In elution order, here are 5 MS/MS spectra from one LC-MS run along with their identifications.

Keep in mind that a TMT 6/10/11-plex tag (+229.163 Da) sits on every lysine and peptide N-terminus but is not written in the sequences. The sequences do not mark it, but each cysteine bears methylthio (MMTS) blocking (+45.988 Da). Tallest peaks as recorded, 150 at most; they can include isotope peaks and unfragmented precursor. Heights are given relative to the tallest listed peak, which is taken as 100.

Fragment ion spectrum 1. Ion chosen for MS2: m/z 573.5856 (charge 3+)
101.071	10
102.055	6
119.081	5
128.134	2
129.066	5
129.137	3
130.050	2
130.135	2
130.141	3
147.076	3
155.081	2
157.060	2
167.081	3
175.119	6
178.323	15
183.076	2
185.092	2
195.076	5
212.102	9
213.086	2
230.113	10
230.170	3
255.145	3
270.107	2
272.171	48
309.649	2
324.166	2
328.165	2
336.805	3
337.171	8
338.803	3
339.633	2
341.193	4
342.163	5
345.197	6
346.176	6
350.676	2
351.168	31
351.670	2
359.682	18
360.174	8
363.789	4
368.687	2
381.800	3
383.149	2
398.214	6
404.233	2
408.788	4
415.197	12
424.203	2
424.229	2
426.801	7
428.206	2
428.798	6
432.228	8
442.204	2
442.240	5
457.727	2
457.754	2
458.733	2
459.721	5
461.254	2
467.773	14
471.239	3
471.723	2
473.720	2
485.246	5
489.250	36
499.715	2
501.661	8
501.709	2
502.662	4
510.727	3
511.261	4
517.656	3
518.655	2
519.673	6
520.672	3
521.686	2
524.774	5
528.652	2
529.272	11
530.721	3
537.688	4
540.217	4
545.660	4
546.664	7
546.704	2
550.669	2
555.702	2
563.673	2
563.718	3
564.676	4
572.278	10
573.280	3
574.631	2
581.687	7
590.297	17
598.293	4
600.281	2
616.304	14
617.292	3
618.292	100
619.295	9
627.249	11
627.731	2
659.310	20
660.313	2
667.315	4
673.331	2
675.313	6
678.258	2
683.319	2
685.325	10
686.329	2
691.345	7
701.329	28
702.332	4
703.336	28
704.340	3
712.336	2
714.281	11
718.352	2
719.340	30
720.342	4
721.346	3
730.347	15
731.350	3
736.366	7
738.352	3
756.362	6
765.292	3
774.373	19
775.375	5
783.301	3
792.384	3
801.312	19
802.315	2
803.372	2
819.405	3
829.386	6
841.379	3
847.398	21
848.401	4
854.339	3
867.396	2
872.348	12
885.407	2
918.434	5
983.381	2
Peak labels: 175.119 y1 +R, 272.171 y2 +P, 540.217 y4 +TS(+79.97), 627.249 y5 +S, 714.281 y6 +S, 801.312 y7 +S, 872.348 y8 +A, 345.197 b1 +D, 432.228 b2 +S, 489.250 b3 +G, 618.292 b4 +E, 719.340 b5 +T, 847.398 b6 +Q, 918.434 b7 +A, 255.145 y2-NH3, 341.193 y3-H3PO4, 442.240 y4-H3PO4, 529.272 y5-H3PO4, 616.304 y6-H3PO4, 703.336 y7-H3PO4, 783.301 y7-H2O, 774.373 y8-H3PO4, 854.339 y8-H2O, 983.381 y9-NH3, 471.239 b3-H2O, 600.281 b4-H2O, 701.329 b5-H2O, 829.386 b6-H2O, 404.233 a2, 461.254 a3, 590.297 a4, 691.345 a5, 819.405 a6, 212.102 int TQ-H2O, 230.113 int TQ, 101.071 Q immonium, 102.055 E immonium, 230.170 tag ion, 128.134 tag reporter, 129.137 tag reporter, 130.135 tag reporter, 130.141 tag reporter, 619.295 b4 iso1, 702.332 b5-H2O iso1, 704.340 y7-H3PO4 iso1, 720.342 b5 iso1, 721.346 b5 iso2, 775.375 y8-H3PO4 iso1, 802.315 y7 iso1, 848.401 b6 iso1
Putative peptide: DSGETQASSSTS(+79.97)PR - 0.98
Mods: phosphorylation on S12
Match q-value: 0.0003
Protein match: Non-homologous end-joining factor 1 (Nhej1, Q3KNJ2)
Protein's organism: Mus musculus
Stretches of unproven order: T11-S12

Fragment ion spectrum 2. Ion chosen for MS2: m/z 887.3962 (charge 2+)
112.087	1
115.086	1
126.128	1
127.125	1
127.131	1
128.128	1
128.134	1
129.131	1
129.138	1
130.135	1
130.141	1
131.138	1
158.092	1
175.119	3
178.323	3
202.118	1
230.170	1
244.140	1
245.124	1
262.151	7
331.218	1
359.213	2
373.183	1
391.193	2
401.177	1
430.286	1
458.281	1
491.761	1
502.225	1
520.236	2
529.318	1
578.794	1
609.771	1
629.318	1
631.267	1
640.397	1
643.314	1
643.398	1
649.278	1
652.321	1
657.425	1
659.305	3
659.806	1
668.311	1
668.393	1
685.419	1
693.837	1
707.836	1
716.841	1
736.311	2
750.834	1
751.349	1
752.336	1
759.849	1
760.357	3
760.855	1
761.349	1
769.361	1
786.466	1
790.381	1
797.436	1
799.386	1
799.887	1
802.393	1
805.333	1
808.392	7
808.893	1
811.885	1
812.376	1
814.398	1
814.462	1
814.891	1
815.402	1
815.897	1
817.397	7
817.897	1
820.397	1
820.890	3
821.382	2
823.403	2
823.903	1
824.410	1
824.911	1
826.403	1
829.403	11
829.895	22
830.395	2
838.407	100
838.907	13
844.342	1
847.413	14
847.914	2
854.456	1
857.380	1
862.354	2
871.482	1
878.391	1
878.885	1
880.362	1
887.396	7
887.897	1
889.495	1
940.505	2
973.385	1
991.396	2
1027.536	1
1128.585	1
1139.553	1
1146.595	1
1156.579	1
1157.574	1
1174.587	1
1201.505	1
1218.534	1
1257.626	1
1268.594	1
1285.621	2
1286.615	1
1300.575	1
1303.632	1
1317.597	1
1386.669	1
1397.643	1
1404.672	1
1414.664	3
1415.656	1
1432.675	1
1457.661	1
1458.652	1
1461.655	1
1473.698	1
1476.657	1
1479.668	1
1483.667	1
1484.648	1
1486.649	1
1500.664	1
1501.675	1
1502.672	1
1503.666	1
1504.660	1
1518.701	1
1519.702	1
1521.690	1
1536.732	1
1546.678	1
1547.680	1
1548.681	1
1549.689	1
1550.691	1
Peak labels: 175.119 y1 +R, 262.151 y2 +S, 391.193 y3 +E, 520.236 y4 +E, 649.278 y5 +E, 736.311 y6 +S, 359.213 b1 +E, 458.281 b2 +V, 529.318 b3 +A, 685.419 b4 +R, 814.462 b5 +E, 871.482 b6 +G, 158.092 y1-NH3, 244.140 y2-H2O, 245.124 y2-NH3, 373.183 y3-H2O, 502.225 y4-H2O, 631.267 y5-H2O, 805.333 y7-H3PO4, 862.354 y8-H3PO4, 991.396 y9-H3PO4, 1218.534 y11-H3PO4, 609.771 y11-H3PO4^2, 1317.597 y12-H3PO4, 659.305 y12-H3PO4^2, 668.393 b4-NH3, 797.436 b5-NH3, 854.456 b6-NH3, 940.505 b7-H3PO4, 1027.536 b8-H3PO4, 1156.579 b9-H3PO4, 578.794 b9-H3PO4^2, 1285.621 b10-H3PO4, 643.314 b10-H3PO4^2, 1414.664 b11-H3PO4, 707.836 b11-H3PO4^2, 751.349 b12-H3PO4^2, 331.218 a1, 430.286 a2, 657.425 a4, 786.466 a5, 838.407 precursor-H3PO4^2, 878.391 precursor-H2O^2, 887.396 precursor^2, 112.087 R-NH3 immonium, 230.170 tag ion, 126.128 tag reporter, 127.125 tag reporter, 127.131 tag reporter, 128.128 tag reporter, 128.134 tag reporter, 129.131 tag reporter, 129.138 tag reporter, 130.135 tag reporter, 130.141 tag reporter, 131.138 tag reporter, 659.806 y12-H3PO4^2 iso1, 838.907 precursor-H3PO4^2 iso1, 878.885 precursor-H2O^2 iso1, 887.897 precursor^2 iso1, 1157.574 b9-H3PO4 iso1, 1286.615 b10-H3PO4 iso1, 1415.656 b11-H3PO4 iso1
Putative peptide: EVAREGS(+79.97)SEEESR - 0.95
Mods: phosphorylation on S7
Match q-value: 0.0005
Protein match: Histidine-rich calcium-binding protein (Hrc, Q9WVE4)
Protein's organism: Mus musculus
Stretches of unproven order: none

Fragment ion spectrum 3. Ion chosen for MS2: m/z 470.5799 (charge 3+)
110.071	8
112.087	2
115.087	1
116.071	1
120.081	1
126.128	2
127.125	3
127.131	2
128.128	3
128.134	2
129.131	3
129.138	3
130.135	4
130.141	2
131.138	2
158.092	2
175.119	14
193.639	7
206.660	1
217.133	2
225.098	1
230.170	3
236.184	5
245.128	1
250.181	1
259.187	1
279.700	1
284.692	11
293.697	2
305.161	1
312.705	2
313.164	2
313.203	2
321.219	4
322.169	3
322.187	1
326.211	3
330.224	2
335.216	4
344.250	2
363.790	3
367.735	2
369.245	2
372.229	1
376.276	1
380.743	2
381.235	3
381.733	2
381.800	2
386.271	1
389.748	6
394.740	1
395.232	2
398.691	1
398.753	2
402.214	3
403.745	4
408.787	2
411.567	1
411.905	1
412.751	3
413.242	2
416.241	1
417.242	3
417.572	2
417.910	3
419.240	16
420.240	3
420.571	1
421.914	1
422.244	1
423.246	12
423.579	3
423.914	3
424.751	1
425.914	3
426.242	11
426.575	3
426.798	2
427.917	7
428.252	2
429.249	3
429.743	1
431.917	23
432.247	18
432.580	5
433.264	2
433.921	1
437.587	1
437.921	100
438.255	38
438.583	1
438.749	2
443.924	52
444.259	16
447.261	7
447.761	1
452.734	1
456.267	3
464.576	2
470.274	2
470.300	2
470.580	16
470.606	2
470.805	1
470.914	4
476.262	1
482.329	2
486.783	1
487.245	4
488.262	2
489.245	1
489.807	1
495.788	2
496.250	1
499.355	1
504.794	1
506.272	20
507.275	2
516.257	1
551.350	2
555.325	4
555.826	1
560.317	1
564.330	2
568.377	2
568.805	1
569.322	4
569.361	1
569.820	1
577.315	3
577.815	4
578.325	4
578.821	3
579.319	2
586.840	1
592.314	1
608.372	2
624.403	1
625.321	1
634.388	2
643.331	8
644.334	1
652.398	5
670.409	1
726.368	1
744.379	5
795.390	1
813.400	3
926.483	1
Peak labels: 175.119 y1 +R, 322.187 y2 +F, 419.240 y3 +P, 506.272 y4 +S, 643.331 y5 +H, 322.169 y5^2, 744.379 y6 +T, 386.271 b1 +R, 193.639 b1^2, 499.355 b2 +L, 250.181 b2^2, 452.734 b5^2 +S(+79.97)TH, 496.250 b6^2 +S, 158.092 y1-NH3, 305.161 y2-NH3, 402.214 y3-NH3, 488.262 y4-H2O, 489.245 y4-NH3, 245.128 y4-NH3^2, 625.321 y5-H2O, 313.164 y5-H2O^2, 726.368 y6-H2O, 813.400 y7-H3PO4, 926.483 y8-H3PO4, 482.329 b2-NH3, 568.377 b3-H3PO4, 284.692 b3-H3PO4^2, 335.216 b4-H3PO4^2, 403.745 b5-H3PO4^2, 447.261 b6-H3PO4^2, 487.245 b6-H2O^2, 495.788 b7-H3PO4^2, 569.322 b8-H3PO4^2, 437.921 precursor-H3PO4^3, 464.576 precursor-H2O^3, 470.580 precursor^3, 225.098 int HS, 110.071 H immonium, 112.087 R-NH3 immonium, 120.081 F immonium, 230.170 tag ion, 126.128 tag reporter, 127.125 tag reporter, 127.131 tag reporter, 128.128 tag reporter, 128.134 tag reporter, 129.131 tag reporter, 129.138 tag reporter, 130.135 tag reporter, 130.141 tag reporter, 131.138 tag reporter, 420.240 y3 iso1, 438.255 precursor-H3PO4^3 iso1, 447.761 b6-H3PO4^2 iso1, 470.914 precursor^3 iso1, 507.275 y4 iso1, 569.820 b8-H3PO4^2 iso1, 644.334 y5 iso1
Putative peptide: RLS(+79.97)THSPFR - 0.98
Mods: phosphorylation on S3
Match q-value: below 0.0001
Protein match: Protein 4.1 (Epb41, P48193)
Protein's organism: Mus musculus
Stretches of unproven order: none

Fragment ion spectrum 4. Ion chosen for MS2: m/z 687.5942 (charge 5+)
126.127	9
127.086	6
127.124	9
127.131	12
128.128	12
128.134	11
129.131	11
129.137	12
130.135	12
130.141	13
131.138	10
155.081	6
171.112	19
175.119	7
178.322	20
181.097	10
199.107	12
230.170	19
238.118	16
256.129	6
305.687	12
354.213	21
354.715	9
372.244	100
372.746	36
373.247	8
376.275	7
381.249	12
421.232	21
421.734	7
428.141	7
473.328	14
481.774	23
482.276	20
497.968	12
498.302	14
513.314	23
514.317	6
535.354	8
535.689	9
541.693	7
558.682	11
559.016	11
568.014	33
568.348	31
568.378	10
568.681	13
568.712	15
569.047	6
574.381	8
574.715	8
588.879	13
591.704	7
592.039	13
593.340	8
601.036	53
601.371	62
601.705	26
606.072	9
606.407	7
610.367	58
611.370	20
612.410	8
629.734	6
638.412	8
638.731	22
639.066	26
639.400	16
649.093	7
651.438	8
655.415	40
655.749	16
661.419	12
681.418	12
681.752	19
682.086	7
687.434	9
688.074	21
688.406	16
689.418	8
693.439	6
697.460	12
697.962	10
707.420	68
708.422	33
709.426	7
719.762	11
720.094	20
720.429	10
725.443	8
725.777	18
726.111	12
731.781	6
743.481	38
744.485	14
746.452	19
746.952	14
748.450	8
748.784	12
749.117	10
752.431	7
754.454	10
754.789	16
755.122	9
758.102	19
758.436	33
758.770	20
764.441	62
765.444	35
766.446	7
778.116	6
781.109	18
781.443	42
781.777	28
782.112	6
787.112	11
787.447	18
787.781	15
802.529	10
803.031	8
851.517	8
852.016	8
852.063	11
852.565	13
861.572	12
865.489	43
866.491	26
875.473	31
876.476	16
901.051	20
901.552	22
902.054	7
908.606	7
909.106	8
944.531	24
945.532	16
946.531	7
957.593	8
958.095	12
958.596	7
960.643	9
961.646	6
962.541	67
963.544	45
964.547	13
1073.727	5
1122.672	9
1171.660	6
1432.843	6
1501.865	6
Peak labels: 175.119 y1 +R, 513.314 y4 +PQI, 610.367 y5 +P, 305.687 y5^2, 707.420 y6 +P, 354.213 y6^2, 764.441 y7 +G, 865.489 y8 +T, 962.541 y9 +P, 481.774 y9^2, 421.232 b3^2 +SKS(+79.97), 746.452 b7^2, 497.968 b7^3, 851.517 b9^2 +PI, 568.014 b9^3, 901.051 b10^2 +V, 601.036 b10^3, 957.593 b11^2 +I, 638.731 b11^3, 681.418 b12^3 +Q, 719.762 b13^3 +D, 758.102 b14^3 +D, 787.112 b15^3 +S, 593.340 y5-NH3, 944.531 y9-H2O, 743.481 b3-H3PO4, 372.244 b3-H3PO4^2, 697.460 b7-H3PO4^2, 802.529 b9-H3PO4^2, 852.063 b10-H3PO4^2, 908.606 b11-H3PO4^2, 1171.660 b15-NH3^2, 127.086 int GP-CO, 155.081 int GP, 171.112 int PT-CO, 181.097 int PT-H2O, 199.107 int PT, 238.118 int PTG-H2O, 256.129 int PTG, 651.438 int PPKV, 861.572 int PPKVPI, 230.170 tag ion, 126.127 tag reporter, 127.124 tag reporter, 127.131 tag reporter, 128.128 tag reporter, 128.134 tag reporter, 129.131 tag reporter, 129.137 tag reporter, 130.135 tag reporter, 130.141 tag reporter, 131.138 tag reporter, 354.715 y6^2 iso1, 372.746 b3-H3PO4^2 iso1, 373.247 b3-H3PO4^2 iso2, 421.734 b3^2 iso1, 482.276 y9^2 iso1, 498.302 b7^3 iso1, 514.317 y4 iso1, 568.348 b9^3 iso1, 568.681 b9^3 iso2, 601.371 b10^3 iso1, 601.705 b10^3 iso2, 611.370 y5 iso1, 639.066 b11^3 iso1, 639.400 b11^3 iso2, 681.752 b12^3 iso1, 682.086 b12^3 iso2, 697.962 b7-H3PO4^2 iso1, 708.422 y6 iso1, 709.426 y6 iso2, 720.094 b13^3 iso1, 720.429 b13^3 iso2, 744.485 b3-H3PO4 iso1, 746.952 b7^2 iso1, 758.436 b14^3 iso1, 758.770 b14^3 iso2, 765.444 y7 iso1, 766.446 y7 iso2, 787.447 b15^3 iso1, 787.781 b15^3 iso2, 803.031 b9-H3PO4^2 iso1, 852.016 b9^2 iso1, 852.565 b10-H3PO4^2 iso1, 866.491 y8 iso1, 901.552 b10^2 iso1, 902.054 b10^2 iso2, 909.106 b11-H3PO4^2 iso1, 945.532 y9-H2O iso1, 946.531 y9-H2O iso2, 958.095 b11^2 iso1, 958.596 b11^2 iso2, 963.544 y9 iso1, 964.547 y9 iso2
Putative peptide: SKS(+79.97)PPKVPIVIQDDSLPTGPPPQIR - 0.85; alternatively S(+79.97)KSPPKVPIVIQDDSLPTGPPPQIR - 0.15
Mods: phosphorylation on S3
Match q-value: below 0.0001
Protein match: SUZ RNA-binding domain-containing (Szrd1, Q6NXN1)
Protein's organism: Mus musculus
Stretches of unproven order: S1-S3, P4-V7, P8-I9, P22-I24

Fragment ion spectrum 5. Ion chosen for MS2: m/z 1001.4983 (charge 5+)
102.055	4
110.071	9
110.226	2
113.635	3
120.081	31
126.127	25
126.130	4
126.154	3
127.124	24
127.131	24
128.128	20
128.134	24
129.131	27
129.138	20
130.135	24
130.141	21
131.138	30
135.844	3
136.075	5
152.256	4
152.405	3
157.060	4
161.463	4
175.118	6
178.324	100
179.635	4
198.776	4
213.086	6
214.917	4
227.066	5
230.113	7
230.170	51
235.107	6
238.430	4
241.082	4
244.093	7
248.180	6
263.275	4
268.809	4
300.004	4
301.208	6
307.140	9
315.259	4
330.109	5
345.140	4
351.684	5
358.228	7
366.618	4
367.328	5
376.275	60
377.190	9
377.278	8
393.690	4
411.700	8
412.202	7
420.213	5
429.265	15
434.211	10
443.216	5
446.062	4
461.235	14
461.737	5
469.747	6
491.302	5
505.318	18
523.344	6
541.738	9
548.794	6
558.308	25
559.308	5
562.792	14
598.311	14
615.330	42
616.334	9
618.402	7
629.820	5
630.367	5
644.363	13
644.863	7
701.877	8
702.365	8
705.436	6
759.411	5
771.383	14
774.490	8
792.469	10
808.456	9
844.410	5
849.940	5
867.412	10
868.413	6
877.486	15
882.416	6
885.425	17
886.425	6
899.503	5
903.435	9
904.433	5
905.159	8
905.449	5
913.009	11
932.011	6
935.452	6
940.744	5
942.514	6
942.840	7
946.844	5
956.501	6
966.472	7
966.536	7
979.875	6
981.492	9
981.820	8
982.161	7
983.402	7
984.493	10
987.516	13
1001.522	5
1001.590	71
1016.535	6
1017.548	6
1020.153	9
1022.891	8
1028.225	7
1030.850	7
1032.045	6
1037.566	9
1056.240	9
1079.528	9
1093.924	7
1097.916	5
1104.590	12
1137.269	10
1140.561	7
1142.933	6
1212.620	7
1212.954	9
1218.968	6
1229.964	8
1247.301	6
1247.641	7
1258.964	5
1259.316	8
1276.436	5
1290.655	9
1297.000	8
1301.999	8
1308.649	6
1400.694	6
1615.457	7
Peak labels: 376.275 y1 +K, 491.302 y2 +D, 774.490 y5 +GII, 644.363 y9^2, 701.877 y10^2 +D, 932.011 y14^2, 1032.045 y16^2 +EA, 979.875 y21^3, 1056.240 y23^3 +TQ, 1137.269 y25^3 +DQ, 1229.964 y27^3 +MF, 301.208 b1 +A, 358.228 b2 +G, 429.265 b3 +A, 558.308 b4 +E, 615.330 b5 +G, 702.365 b6 +S, 983.402 b8 +S(+79.97)N, 771.383 b7-H3PO4, 885.425 b8-H3PO4, 984.493 b9-H3PO4, 345.140 int DQT, 102.055 E immonium, 120.081 F immonium, 230.170 tag ion, 126.127 tag reporter, 126.130 tag reporter, 127.124 tag reporter, 127.131 tag reporter, 128.128 tag reporter, 128.134 tag reporter, 129.131 tag reporter, 129.138 tag reporter, 130.135 tag reporter, 130.141 tag reporter, 131.138 tag reporter, 377.278 y1 iso1, 559.308 b4 iso1, 616.334 b5 iso1, 644.863 y9^2 iso1, 886.425 b8-H3PO4 iso1
Putative peptide: AGAEGSS(+79.97)NVFSMFDQTQIQEFKEAFTVIDQNRDGIIDK - 0.95
Mods: phosphorylation on S7
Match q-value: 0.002
Protein match: Myosin regulatory light chain 11 (Myl11, P97457)
Protein's organism: Mus musculus
Stretches of unproven order: S7-N8, V9-S11, M12-F13, D14-Q15, T16-Q17, I18-K22, E23-A24, F25-I28, Q30-D33, G34-I36

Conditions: Sample organism: Mus musculus. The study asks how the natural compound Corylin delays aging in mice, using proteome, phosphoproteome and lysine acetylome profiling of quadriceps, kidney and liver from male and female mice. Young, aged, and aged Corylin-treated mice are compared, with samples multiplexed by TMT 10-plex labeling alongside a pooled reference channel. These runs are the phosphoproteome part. Digested with trypsin. Tandem mass spectra were obtained on Orbitrap Fusion Lumos.